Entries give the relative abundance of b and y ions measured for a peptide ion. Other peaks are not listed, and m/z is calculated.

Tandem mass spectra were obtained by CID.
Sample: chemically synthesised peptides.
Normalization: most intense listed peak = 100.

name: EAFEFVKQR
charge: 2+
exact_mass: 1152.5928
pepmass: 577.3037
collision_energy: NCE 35
mzs: [175.119, 201.087, 265.674, 303.178, 339.208, 348.155, 403.730, 426.219, 431.272, 477.198, 477.264, 490.248, 512.782, 530.341, 624.266, 677.409, 723.335, 806.452, 851.430, 953.520, 979.488, 1024.557]
intensities: [7.49, 5.59, 0.37, 30.88, 15.52, 7.01, 11.49, 0.07, 63.96, 100.00, 100.00, 0.80, 45.70, 50.05, 6.14, 82.13, 6.38, 39.06, 1.20, 15.09, 8.81, 0.42]
assignment: ["y1", "b2", "y4++", "y2", "y5++", "b3", "y6++", "b7++", "y3", "b4", "y7++", "b8++", "y8++", "y4", "b5", "y5", "b6", "y6", "b7", "y7", "b8", "y8"]

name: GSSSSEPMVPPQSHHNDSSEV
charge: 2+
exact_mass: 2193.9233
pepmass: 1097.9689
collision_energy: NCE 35
mzs: [319.125, 334.161, 406.157, 421.193, 535.199, 536.220, 570.239, 618.766, 632.252, 650.263, 667.292, 704.812, 716.826, 763.293, 782.346, 787.322, 830.873, 862.361, 887.876, 895.394, 924.381, 931.392, 959.414, 974.908, 982.426, 1011.413, 1025.942, 1069.458, 1139.471, 1184.525, 1236.524, 1271.557, 1333.577, 1408.616, 1432.645, 1545.675, 1563.686, 1659.718, 1660.738, 1774.745, 1789.781, 1948.809]
intensities: [0.03, 0.02, 0.11, 0.18, 0.98, 0.17, 0.08, 0.12, 0.39, 0.43, 2.66, 0.07, 0.34, 1.82, 0.34, 1.61, 17.47, 23.96, 4.32, 1.28, 1.14, 2.85, 0.72, 2.49, 2.55, 2.41, 2.99, 0.61, 0.77, 1.32, 2.43, 0.64, 100.00, 0.97, 3.32, 1.21, 0.61, 0.26, 8.51, 0.13, 0.13, 0.02]
assignment: ["b4", "y3", "b5", "y4", "b6", "y5", "y10++", "y11++", "b7", "y6", "y12++", "b14++", "y13++", "b8", "y14++", "y7", "y15++", "b9", "b17++", "y16++", "y8", "b18++", "b10", "b19++", "y18++", "y9", "y19++", "y20++", "y10", "b12", "y11", "b13", "y12", "b14", "y13", "b15", "y14", "b16", "y15", "b17", "y16", "b19"]

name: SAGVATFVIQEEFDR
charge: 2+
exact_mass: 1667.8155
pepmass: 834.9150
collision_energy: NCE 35
mzs: [290.146, 315.166, 386.203, 437.214, 487.251, 518.259, 566.257, 591.793, 634.320, 642.317, 695.299, 727.370, 733.388, 755.880, 791.399, 823.358, 846.472, 936.442, 974.531, 1035.510, 1103.573, 1182.579, 1232.616, 1283.627, 1354.664, 1379.684, 1453.732, 1494.711, 1510.754, 1581.791]
intensities: [7.47, 10.72, 9.36, 27.59, 13.82, 3.88, 29.83, 9.97, 21.12, 11.41, 50.68, 9.06, 34.64, 20.69, 15.64, 63.04, 10.91, 100.00, 19.10, 88.43, 15.66, 64.40, 18.97, 62.50, 49.32, 8.28, 0.22, 9.28, 0.34, 0.30]
assignment: ["y2", "b4", "b5", "y3", "b6", "y8++", "y4", "y9++", "b7", "y10++", "y5", "y12++", "b8", "y13++", "y14++", "y6", "b9", "y7", "b10", "y8", "b11", "y9", "b12", "y10", "y11", "b13", "y12", "b14", "y13", "y14"]

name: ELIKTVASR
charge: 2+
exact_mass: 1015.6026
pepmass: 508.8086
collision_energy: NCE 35
mzs: [175.119, 243.134, 262.151, 267.156, 293.184, 331.203, 333.188, 342.718, 356.218, 378.237, 387.745, 421.753, 432.257, 444.287, 484.313, 533.304, 585.361, 661.399, 684.429, 755.466, 774.483, 842.498, 887.567]
intensities: [5.94, 27.44, 5.08, 0.10, 0.07, 17.33, 16.59, 0.15, 6.63, 0.59, 29.96, 63.09, 31.30, 14.90, 4.82, 100.00, 4.83, 61.04, 1.35, 1.13, 22.16, 5.80, 0.19]
assignment: ["y1", "b2", "y2", "y5++", "b5++", "y6++", "y3", "b6++", "b3", "b7++", "y7++", "b8++", "y4", "y8++", "b4", "y5", "b5", "y6", "b6", "b7", "y7", "b8", "y8"]

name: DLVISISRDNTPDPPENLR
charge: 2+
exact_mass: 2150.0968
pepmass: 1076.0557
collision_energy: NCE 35
mzs: [328.187, 402.246, 441.271, 500.277, 528.303, 531.289, 557.299, 576.786, 607.822, 628.341, 634.299, 641.387, 656.349, 712.350, 725.394, 728.419, 755.866, 762.389, 812.408, 840.421, 855.924, 875.436, 884.520, 912.466, 932.458, 937.474, 999.547, 1038.521, 1113.590, 1152.564, 1214.638, 1267.591, 1311.690, 1426.717, 1510.724, 1523.770, 1623.808, 1710.841, 1749.865, 1863.908, 1976.992]
intensities: [0.08, 1.49, 0.04, 0.03, 0.09, 0.36, 0.21, 0.12, 0.18, 0.57, 0.02, 0.09, 0.09, 0.14, 100.00, 0.29, 0.20, 0.10, 0.15, 0.18, 0.39, 0.45, 0.40, 0.23, 0.03, 0.59, 3.36, 0.14, 0.35, 1.61, 0.68, 0.34, 2.12, 86.18, 0.24, 0.15, 0.04, 0.08, 0.12, 0.10, 0.02]
assignment: ["b3", "y3", "b4", "b9++", "b5", "y4", "b10++", "y10++", "b11++", "y5", "y11++", "b6", "b12++", "y12++", "y6", "b7", "y13++", "b14++", "y14++", "y7", "y15++", "b16++", "b8", "y16++", "b17++", "y8", "b9", "y9", "b10", "y10", "b11", "y11", "b12", "b13", "y13", "b14", "y14", "y15", "b16", "b17", "b18"]

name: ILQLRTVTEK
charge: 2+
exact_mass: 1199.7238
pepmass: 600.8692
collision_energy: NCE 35
mzs: [227.175, 276.155, 289.163, 355.234, 363.237, 367.214, 377.203, 423.756, 463.295, 468.318, 476.271, 487.785, 527.816, 544.327, 577.319, 624.419, 725.467, 733.420, 824.535, 846.504, 925.583, 974.563, 1054.625, 1087.647]
intensities: [35.01, 14.47, 0.75, 25.66, 0.26, 0.54, 45.58, 2.94, 2.80, 77.49, 6.57, 56.30, 2.80, 71.83, 19.68, 15.01, 13.31, 27.54, 76.12, 48.39, 54.30, 57.62, 100.00, 6.03]
assignment: ["b2", "y2", "y5++", "b3", "b6++", "y6++", "y3", "y7++", "b8++", "b4", "y4", "y8++", "b9++", "y9++", "y5", "b5", "b6", "y6", "b7", "y7", "b8", "y8", "b9", "y9"]

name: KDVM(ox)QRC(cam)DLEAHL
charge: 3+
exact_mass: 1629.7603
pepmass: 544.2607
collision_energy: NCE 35
mzs: [172.102, 235.124, 244.129, 269.161, 291.666, 340.198, 343.198, 349.179, 387.700, 429.195, 467.715, 469.241, 525.229, 571.275, 581.771, 582.325, 618.292, 644.792, 646.292, 681.811, 694.326, 697.352, 750.340, 751.840, 774.393, 857.382, 1013.483, 1049.450, 1291.577, 1362.614]
intensities: [0.13, 0.38, 2.44, 8.54, 0.17, 18.02, 1.26, 0.35, 1.97, 3.58, 1.74, 12.48, 18.80, 4.43, 2.14, 12.47, 1.73, 9.09, 44.26, 85.50, 27.10, 2.20, 35.60, 100.00, 0.66, 2.69, 0.07, 0.64, 0.11, 0.45]
assignment: ["b3++", "y4++", "b2", "y2", "y5++", "y3", "b3", "y6++", "b6++", "y7++", "b7++", "y4", "b8++", "y9++", "b9++", "y5", "b5", "y10++", "b10++", "b11++", "y11++", "y6", "b12++", "y12++", "b6", "y7", "y8", "b8", "b10", "b11"]

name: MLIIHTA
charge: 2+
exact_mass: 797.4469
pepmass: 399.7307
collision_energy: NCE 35
mzs: [191.103, 221.126, 245.132, 277.668, 304.683, 328.162, 334.211, 355.207, 358.216, 441.246, 471.300, 554.330, 608.359, 667.414, 709.407]
intensities: [3.11, 0.30, 51.42, 2.58, 1.86, 8.01, 3.93, 4.96, 16.10, 22.81, 1.78, 100.00, 2.10, 17.38, 0.31]
assignment: ["y2", "y4++", "b2", "y5++", "b5++", "y3", "y6++", "b6++", "b3", "y4", "b4", "y5", "b5", "y6", "b6"]

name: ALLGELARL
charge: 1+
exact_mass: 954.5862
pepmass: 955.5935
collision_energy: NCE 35
mzs: [288.203, 298.213, 355.234, 359.240, 472.324, 484.277, 597.361, 601.367, 658.388, 668.398, 771.472, 824.499, 884.556]
intensities: [1.85, 2.56, 2.91, 14.79, 53.66, 22.45, 18.16, 3.57, 9.63, 16.92, 10.64, 100.00, 3.98]
assignment: ["y2", "b3", "b4", "y3", "y4", "b5", "b6", "y5", "y6", "b7", "y7", "b8", "y8"]

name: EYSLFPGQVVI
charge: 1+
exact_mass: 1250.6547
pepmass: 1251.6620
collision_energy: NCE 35
mzs: [380.145, 493.229, 612.372, 640.298, 737.350, 759.440, 794.372, 872.524, 922.430, 959.556, 1021.499, 1120.567, 1122.619]
intensities: [0.19, 3.39, 100.00, 4.41, 0.53, 26.44, 1.15, 3.96, 14.67, 2.58, 65.48, 48.85, 0.95]
assignment: ["b3", "b4", "y6", "b5", "b6", "y7", "b7", "y8", "b8", "y9", "b9", "b10", "y10"]

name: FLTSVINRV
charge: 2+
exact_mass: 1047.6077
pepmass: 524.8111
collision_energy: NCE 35
mzs: [251.161, 261.160, 274.187, 300.695, 344.211, 362.207, 388.230, 394.735, 449.239, 451.277, 466.272, 501.314, 548.308, 600.383, 661.392, 687.415, 775.435, 788.462, 901.547, 931.536]
intensities: [0.05, 25.73, 3.16, 0.43, 2.22, 15.01, 22.51, 12.07, 3.68, 0.70, 47.19, 100.00, 26.37, 15.17, 7.20, 26.56, 1.20, 71.14, 0.98, 1.70]
assignment: ["y4++", "b2", "y2", "y5++", "y6++", "b3", "y3", "y7++", "b4", "y8++", "b8++", "y4", "b5", "y5", "b6", "y6", "b7", "y7", "y8", "b8"]

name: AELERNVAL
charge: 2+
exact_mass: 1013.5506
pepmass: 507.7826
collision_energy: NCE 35
mzs: [201.087, 203.139, 300.161, 302.207, 314.171, 351.201, 357.182, 406.717, 407.743, 416.250, 442.235, 472.264, 572.352, 599.315, 701.394, 713.358, 812.426, 814.478, 883.463, 943.521]
intensities: [7.76, 18.42, 0.02, 2.82, 2.62, 0.11, 0.55, 18.68, 9.27, 1.33, 100.00, 2.15, 4.43, 3.52, 6.86, 2.37, 42.75, 15.21, 25.15, 0.14]
assignment: ["b2", "y2", "b5++", "y3", "b3", "y6++", "b6++", "b7++", "y7++", "y4", "b8++", "y8++", "y5", "b5", "y6", "b6", "b7", "y7", "b8", "y8"]

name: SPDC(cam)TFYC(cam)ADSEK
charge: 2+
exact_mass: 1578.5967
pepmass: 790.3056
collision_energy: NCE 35
mzs: [276.155, 300.119, 355.145, 363.187, 460.150, 478.214, 510.211, 549.251, 560.734, 561.197, 640.750, 698.263, 708.266, 709.282, 746.790, 871.329, 872.345, 1019.414, 1031.360, 1102.397, 1120.462, 1217.424, 1280.492, 1304.456, 1395.519, 1433.498, 1492.572]
intensities: [3.45, 12.04, 0.45, 19.06, 10.16, 15.28, 0.91, 21.04, 0.62, 7.36, 6.30, 4.14, 15.43, 68.80, 51.86, 13.33, 100.00, 82.18, 5.36, 10.03, 66.50, 23.99, 33.45, 2.86, 25.17, 7.14, 0.29]
assignment: ["y2", "b3", "y6++", "y3", "b4", "y4", "y8++", "y5", "y9++", "b5", "y10++", "y11++", "b6", "y6", "y12++", "b7", "y7", "y8", "b8", "b9", "y9", "b10", "y10", "b11", "y11", "b12", "y12"]